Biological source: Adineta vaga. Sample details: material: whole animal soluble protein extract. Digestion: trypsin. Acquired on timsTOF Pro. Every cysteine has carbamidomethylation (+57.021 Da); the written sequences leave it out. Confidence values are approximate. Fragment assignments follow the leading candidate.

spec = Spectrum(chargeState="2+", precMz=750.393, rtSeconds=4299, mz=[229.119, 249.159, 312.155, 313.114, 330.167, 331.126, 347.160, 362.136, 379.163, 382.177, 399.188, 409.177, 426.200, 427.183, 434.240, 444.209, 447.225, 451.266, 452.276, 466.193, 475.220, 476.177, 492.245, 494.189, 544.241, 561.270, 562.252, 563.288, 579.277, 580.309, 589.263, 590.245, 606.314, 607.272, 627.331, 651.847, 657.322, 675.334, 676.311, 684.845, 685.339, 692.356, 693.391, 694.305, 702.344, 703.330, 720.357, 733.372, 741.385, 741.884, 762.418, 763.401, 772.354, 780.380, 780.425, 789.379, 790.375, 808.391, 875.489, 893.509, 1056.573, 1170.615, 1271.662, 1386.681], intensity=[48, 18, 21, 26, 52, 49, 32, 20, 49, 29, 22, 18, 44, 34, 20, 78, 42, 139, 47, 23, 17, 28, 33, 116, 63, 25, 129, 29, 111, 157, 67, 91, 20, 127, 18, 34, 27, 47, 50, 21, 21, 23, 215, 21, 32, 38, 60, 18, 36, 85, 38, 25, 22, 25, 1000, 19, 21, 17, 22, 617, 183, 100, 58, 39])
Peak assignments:
451.266 y3
580.309 y4
693.391 y5
893.509 y7
1056.573 y8
1170.615 y9
1271.662 y10
1386.681 y11
229.119 b2
330.167 b3
444.209 b4
607.272 b5
434.240 y3-NH3
627.331 y10-H2O(2+)
684.845 y11-H2O(2+)
685.339 y11-NH3(2+)
312.155 b3-H2O
426.200 b4-H2O
427.183 b4-NH3
589.263 b5-H2O
590.245 b5-NH3
789.379 b7-H2O
579.277 a5
741.385 prec-H2O(2+)
741.884 prec-NH3(2+)
313.114 internal DTN-H2O
331.126 internal DTN
379.163 internal TNY
494.189 internal DTNY
Likeliest peptide: IDTNYVTLEYLR, probability 99%
Formula: C68H106N16O22 | Backbone bonds with an ion: 8 of 11 | Stretches of unproven order: V6-T7, Y10-R12